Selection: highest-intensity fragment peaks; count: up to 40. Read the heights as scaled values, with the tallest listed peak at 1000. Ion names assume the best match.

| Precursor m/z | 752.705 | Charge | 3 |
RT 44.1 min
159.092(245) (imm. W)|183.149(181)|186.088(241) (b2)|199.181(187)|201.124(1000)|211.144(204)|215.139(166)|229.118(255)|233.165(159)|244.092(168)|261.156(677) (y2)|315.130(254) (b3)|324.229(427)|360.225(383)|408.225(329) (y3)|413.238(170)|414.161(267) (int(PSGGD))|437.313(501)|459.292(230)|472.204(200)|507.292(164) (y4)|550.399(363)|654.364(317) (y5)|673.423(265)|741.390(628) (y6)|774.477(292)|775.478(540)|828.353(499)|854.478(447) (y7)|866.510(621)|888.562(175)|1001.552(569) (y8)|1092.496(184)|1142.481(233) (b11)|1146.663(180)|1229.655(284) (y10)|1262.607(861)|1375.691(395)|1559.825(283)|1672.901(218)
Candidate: NAEPSGGDWLDIFLSFVFNK
Conf.: fairly confident, 90%
Could also be: none in contention
Mods: none | Formula: C106H150N24O31 | Theoretical neutral mass: 2255.0899 Da | Share of listed intensity explained: 34%

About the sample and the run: Recorded for this sample: organism: Helicobacter pylori. Protein digestion was performed with trypsin.